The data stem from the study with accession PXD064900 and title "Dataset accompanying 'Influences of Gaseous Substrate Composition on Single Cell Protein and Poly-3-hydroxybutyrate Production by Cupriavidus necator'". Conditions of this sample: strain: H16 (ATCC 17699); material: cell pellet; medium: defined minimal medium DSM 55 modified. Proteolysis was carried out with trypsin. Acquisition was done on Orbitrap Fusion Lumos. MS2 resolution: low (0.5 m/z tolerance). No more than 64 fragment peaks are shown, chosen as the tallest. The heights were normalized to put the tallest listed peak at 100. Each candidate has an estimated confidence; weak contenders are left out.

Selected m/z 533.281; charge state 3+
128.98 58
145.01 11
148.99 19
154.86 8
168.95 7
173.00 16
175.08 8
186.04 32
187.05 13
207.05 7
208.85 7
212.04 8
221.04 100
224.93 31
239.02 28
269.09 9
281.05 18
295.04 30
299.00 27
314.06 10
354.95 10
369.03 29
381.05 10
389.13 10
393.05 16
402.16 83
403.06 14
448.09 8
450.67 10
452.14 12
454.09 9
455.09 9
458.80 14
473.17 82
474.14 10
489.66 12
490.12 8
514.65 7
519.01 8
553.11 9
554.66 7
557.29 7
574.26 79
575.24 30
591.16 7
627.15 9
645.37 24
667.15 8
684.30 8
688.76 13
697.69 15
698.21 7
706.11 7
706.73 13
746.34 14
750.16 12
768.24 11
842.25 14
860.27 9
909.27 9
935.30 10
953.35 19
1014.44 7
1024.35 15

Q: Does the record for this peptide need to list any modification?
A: Negative.

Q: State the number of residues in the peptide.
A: It contains 18 residues.

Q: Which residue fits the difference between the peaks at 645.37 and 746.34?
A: That is a gap of 100.97, so it matches threonine (T) (residue mass 101.05).

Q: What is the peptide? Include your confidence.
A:
1. GKPGPEATGGTATAGGLR (confident, 99%)

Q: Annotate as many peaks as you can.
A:
* 168.95 = b2-NH3
* 173.00 = y3++
* 175.08 = y1
* 186.04 = b2
* 389.13 = b9-H2O++
* 402.16 = y4
* 403.06 = y4 isotope
* 473.17 = y5
* 474.14 = y5 isotope
* 557.29 = y6-NH3
* 574.26 = y6
* 575.24 = y6 isotope
* 627.15 = b15++
* 645.37 = y7
* 706.73 = y16++
* 746.34 = y8
* 860.27 = y10
* 953.35 = b11
* 1014.44 = y12-H2O
* 1024.35 = b12

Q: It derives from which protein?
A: Phospholipid-binding protein (H16_A0492, Q0KEC9), residues 111 to 128.

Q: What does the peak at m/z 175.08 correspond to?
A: The peak at m/z 175.08 belongs to y1, i.e. the last residue (R), charge 1+.

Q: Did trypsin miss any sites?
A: None present.